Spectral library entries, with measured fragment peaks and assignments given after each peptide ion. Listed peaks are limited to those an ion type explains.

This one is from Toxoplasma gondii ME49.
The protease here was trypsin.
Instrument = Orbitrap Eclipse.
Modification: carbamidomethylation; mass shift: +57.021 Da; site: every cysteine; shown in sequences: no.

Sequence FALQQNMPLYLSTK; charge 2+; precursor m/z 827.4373
Mz 821.477 relInt 9999 id y7, Mz 1194.619 relInt 4963 id y10, Mz 1066.559 relInt 4672 id y9, Mz 219.112 relInt 3872 id b2, Mz 952.518 relInt 3115 id y8
Mz 1177.594 relInt 2925 id y10-17, Mz 335.192 relInt 2676 id y3, Mz 652.837 relInt 2311 id y11-18^2, Mz 120.080 relInt 2236 id Imm-F, Mz 611.341 relInt 2152 id y5
Mz 242.149 relInt 2138 id int. LQ, Mz 1305.654 relInt 1847 id y11-17, Mz 448.276 relInt 1839 id y4, Mz 1322.677 relInt 1642 id y11, Mz 191.117 relInt 1546 id a2
Mz 332.197 relInt 1360 id b3, Mz 257.124 relInt 1160 id int. QQ, Mz 136.075 relInt 971 id Imm-Y, Mz 1435.764 relInt 908 id y12, Mz 129.101 relInt 831 id y1-18
Mz 248.160 relInt 807 id y2, Mz 833.392 relInt 788 id b7, Mz 1176.607 relInt 734 id y10-18, Mz 374.208 relInt 677 id int. PLY, Mz 460.255 relInt 677 id b4
Mz 588.311 relInt 663 id b5, Mz 147.113 relInt 638 id y1, Mz 370.210 relInt 617 id int. LQQ, Mz 101.071 relInt 522 id Imm-Q, Mz 803.461 relInt 486 id y7-18
Mz 685.326 relInt 472 id b6-17, Mz 574.321 relInt 442 id int. PLYLS, Mz 183.148 relInt 389 id int. PL-28, Mz 211.143 relInt 305 id int. PL, Mz 130.086 relInt 257 id y1-17
Confidence in the match: 99%

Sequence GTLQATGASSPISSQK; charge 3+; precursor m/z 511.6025
Mz 659.374 relInt 9999 id y6, Mz 330.190 relInt 6220 id y6^2, Mz 449.235 relInt 6088 id y4, Mz 129.102 relInt 4887 id y1-18, Mz 147.113 relInt 3337 id y1
Mz 562.318 relInt 3203 id y5, Mz 746.406 relInt 2646 id y7, Mz 254.150 relInt 2209 id b3-18, Mz 833.435 relInt 2070 id y8, Mz 130.086 relInt 1651 id y1-17
Mz 611.314 relInt 1638 id b7-18, Mz 212.103 relInt 1614 id int. ATG-18, Mz 159.076 relInt 1600 id b2, Mz 272.162 relInt 1586 id b3, Mz 362.203 relInt 1327 id y3
Mz 131.081 relInt 1268 id a2, Mz 230.113 relInt 1243 id int. ATG, Mz 961.493 relInt 1225 id y10
Confidence in the match: 99%

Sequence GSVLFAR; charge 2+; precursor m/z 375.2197
Mz 506.308 relInt 9999 id y4, Mz 72.081 relInt 8197 id Imm-V, Mz 393.225 relInt 7070 id y3, Mz 175.119 relInt 4004 id y1, Mz 120.081 relInt 3508 id Imm-F
Mz 86.096 relInt 2556 id Imm-L/I, Mz 226.119 relInt 2259 id b3-18, Mz 605.377 relInt 2225 id y5, Mz 229.130 relInt 1456 id y2-17, Mz 246.156 relInt 1196 id y2
Mz 185.165 relInt 1144 id int. VL-28, Mz 159.113 relInt 974 id int. SV-28, Mz 117.066 relInt 915 id a2, Mz 233.165 relInt 835 id int. LF-28, Mz 145.061 relInt 830 id b2
Mz 158.092 relInt 829 id y1-17, Mz 261.160 relInt 691 id int. LF, Mz 219.113 relInt 569 id int. FA, Mz 489.281 relInt 521 id y4-17, Mz 213.160 relInt 481 id int. VL
Mz 127.050 relInt 421 id b2-18, Mz 244.130 relInt 395 id b3, Mz 191.118 relInt 359 id int. FA-28, Mz 112.087 relInt 252 id Imm-R-17, Mz 187.108 relInt 248 id int. SV
Mz 332.197 relInt 184 id int. LFA, Mz 157.108 relInt 160 id y1-18, Mz 366.215 relInt 114 id parent-18^2, Mz 253.660 relInt 103 id y4^2, Mz 216.137 relInt 100 id a3
Confidence in the match: 99%

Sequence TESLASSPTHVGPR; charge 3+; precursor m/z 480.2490
Mz 763.423 relInt 9999 id y7, Mz 203.103 relInt 8695 id a2, Mz 173.128 relInt 7885 id int. SL-28, Mz 937.487 relInt 6835 id y9, Mz 1008.522 relInt 6352 id y10
Mz 231.098 relInt 5834 id b2, Mz 201.123 relInt 5424 id int. SL, Mz 382.215 relInt 5087 id y7^2, Mz 850.455 relInt 3540 id y8, Mz 329.193 relInt 3208 id y3
Mz 504.765 relInt 2995 id y10^2, Mz 175.119 relInt 2793 id y1, Mz 428.263 relInt 2619 id y4, Mz 425.732 relInt 2434 id y8^2, Mz 565.325 relInt 1930 id y5
Mz 110.071 relInt 1922 id Imm-H, Mz 666.370 relInt 1764 id y6, Mz 300.119 relInt 1727 id b3-18, Mz 185.092 relInt 1705 id int. SP, Mz 469.249 relInt 1616 id y9^2
Mz 283.163 relInt 1402 id y5^2, Mz 318.130 relInt 1297 id b3, Mz 660.341 relInt 1218 id y13-18^2, Mz 102.055 relInt 1052 id Imm-E, Mz 373.212 relInt 1045 id y7-18^2
Mz 185.128 relInt 951 id int. LA, Mz 157.134 relInt 932 id int. LA-28, Mz 919.480 relInt 914 id y9-18, Mz 159.076 relInt 889 id int. AS, Mz 254.150 relInt 812 id int. VGP
Confidence in the match: 99%